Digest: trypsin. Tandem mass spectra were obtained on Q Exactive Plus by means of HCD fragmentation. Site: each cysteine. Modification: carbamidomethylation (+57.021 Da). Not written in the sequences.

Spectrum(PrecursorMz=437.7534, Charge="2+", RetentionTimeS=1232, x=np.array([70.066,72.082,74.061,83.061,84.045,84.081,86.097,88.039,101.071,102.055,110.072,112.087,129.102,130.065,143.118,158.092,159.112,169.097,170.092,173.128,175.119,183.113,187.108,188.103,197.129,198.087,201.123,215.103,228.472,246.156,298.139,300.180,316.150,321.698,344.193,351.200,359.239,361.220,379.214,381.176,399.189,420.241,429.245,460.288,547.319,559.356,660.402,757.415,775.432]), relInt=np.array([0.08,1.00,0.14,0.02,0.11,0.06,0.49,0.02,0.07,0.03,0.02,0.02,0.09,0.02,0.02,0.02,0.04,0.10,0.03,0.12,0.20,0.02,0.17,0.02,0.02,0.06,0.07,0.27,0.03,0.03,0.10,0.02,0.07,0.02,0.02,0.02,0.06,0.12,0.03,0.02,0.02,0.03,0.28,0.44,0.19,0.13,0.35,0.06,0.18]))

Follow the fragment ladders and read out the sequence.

The precursor m/z of 437.7534 at charge 2+ translates to a neutral mass of 873.492 Da.

y ions, from the C-terminus, starting at water plus a proton (19.018):
y1 175.119: +156.101 = R
y2 246.156: +71.037 = A
y3 359.239: +113.083 = L/I
y4 460.288: +101.049 = T
y5 559.356: +99.068 = V
y6 660.402: +101.046 = T
y7 775.432: +115.030 = D
Remaining mass between the last y ion and MH+: 99.07 = V

b ladder, starting at 1.007 for a proton, read from the N-terminus:
b2 215.103: +214.096 = a gap consistent with D + V
b3 316.150: +101.047 = T

The peptide comes out as VDTVTLAR, calculated mass 873.492 Da. These steps cannot tell L from I.

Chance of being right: 99%
Fragment assignments: imm V = 72.08 | imm T = 74.06 | imm L/I = 86.10 | imm D = 88.04 | imm R-NH3 = 112.09 | y1-NH3 = 158.09 | int(TV-CO) = 173.13 | y1 = 175.12 | int(TV-H2O) = 183.11 | a2 = 187.11 | int(TV) = 201.12 | b2 = 215.10 | y2 = 246.16 | b3-H2O = 298.14 | b3 = 316.15 | y6-H2O²⁺ = 321.70 | y3 = 359.24 | y7-H2O²⁺ = 379.21 | y4 = 460.29 | y5 = 559.36 | y6 = 660.40 | y7-H2O = 757.42 | y7 = 775.43